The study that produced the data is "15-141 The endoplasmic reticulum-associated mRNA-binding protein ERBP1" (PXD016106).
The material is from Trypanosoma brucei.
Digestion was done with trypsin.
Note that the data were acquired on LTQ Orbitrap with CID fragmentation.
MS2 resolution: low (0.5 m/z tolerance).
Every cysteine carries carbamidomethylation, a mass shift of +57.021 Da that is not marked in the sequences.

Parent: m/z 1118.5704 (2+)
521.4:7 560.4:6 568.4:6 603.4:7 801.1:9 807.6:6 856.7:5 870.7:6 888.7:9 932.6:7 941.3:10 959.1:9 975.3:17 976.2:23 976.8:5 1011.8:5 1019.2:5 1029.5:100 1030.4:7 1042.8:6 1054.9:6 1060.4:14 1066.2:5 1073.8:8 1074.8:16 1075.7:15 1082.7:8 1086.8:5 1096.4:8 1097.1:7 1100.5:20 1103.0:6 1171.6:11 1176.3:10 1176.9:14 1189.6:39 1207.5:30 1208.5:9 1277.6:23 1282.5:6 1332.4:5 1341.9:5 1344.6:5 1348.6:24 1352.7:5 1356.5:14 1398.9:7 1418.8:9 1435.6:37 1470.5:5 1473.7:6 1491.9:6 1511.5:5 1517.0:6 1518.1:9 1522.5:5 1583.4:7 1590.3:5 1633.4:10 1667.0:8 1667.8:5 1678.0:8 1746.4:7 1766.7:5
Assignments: 603.4 [y(5)], 932.6 [y(8) +DDV], 1029.5 [y(9) +P], 1176.3 [y(10) +M[Oxidation]], 1277.6 [y(11) +T], 1348.6 [y(12) +A], 1435.6 [y(13) +S], 1766.7 [y(16) +ALF], 801.1 [b(7)], 1060.4 [b(10) +SAT], 1207.5 [b(11) +M[Oxidation]], 941.3 [b(9)-H2O], 1189.6 [b(11)-H2O], 1030.4 [y(9) M+1], 1208.5 [b(11) M+1]
Sequence: EIQVALFSATM[Oxidation]PDDVLELTK (fairly high, 90%)
PTMs: oxidation on M11; Calculated monoisotopic mass: 2235.1345 Da; Matched intensity: 46%; Bonds covered: 8 of 19; Organism: Trypanosoma brucei; Residues whose order the peaks leave open: E1-V4, A5-F7, D13-V15, L16-K20